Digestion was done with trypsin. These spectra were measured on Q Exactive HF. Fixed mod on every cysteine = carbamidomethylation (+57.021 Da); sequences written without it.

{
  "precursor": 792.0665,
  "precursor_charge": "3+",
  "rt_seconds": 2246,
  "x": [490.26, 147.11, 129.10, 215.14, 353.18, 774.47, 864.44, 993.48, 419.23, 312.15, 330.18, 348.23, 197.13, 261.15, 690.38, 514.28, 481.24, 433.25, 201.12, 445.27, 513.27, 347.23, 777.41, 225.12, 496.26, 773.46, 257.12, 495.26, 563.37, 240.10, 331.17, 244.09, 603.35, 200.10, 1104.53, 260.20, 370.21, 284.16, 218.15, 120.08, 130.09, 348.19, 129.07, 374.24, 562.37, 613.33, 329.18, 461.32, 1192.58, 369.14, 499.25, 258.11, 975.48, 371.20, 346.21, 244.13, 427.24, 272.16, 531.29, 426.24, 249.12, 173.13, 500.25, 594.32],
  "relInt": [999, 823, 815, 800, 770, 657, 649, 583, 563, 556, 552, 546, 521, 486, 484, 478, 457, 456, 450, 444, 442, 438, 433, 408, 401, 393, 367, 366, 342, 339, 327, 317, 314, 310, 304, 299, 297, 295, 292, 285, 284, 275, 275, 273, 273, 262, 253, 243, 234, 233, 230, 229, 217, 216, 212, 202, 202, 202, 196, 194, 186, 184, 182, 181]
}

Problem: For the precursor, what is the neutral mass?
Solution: From (m/z − 1.00728) × 3 we get 2373.178 Da.

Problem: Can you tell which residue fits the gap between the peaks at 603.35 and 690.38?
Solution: It works out to 87.03, which fits serine (S) (residue mass 87.03).

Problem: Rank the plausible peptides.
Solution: ELQQLKDQQAAQESSSLGSQAK
ID confidence: near certain, 99%

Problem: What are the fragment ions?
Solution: y1-H2O+ at 129.10; y1-NH3+ at 130.09; y1+ at 147.11; internal-QA at 200.10; y2-NH3+ at 201.12; a2+ at 215.14; y2+ at 218.15; b2-H2O+ at 225.12; internal-QE-H2O at 240.10; internal-DQ at 244.09; internal-KD at 244.13; internal-QQ at 257.12; internal-QE at 258.11; y3-NH3+ at 329.18; y3+ at 346.21; b3-H2O+ at 353.18; internal-LQQ at 370.21; b3+ at 371.20; b7-H2O++ at 419.23; y4+ at 433.25; b4-H2O+ at 481.24; y5+ at 490.26; b4+ at 499.25; internal-KDQQ at 500.25; b5-H2O+ at 594.32; y6+ at 603.35; y7+ at 690.38; y8+ at 777.41; y9+ at 864.44; y10-H2O+ at 975.48; y10+ at 993.48; y11-NH3+ at 1104.53; y12+ at 1192.58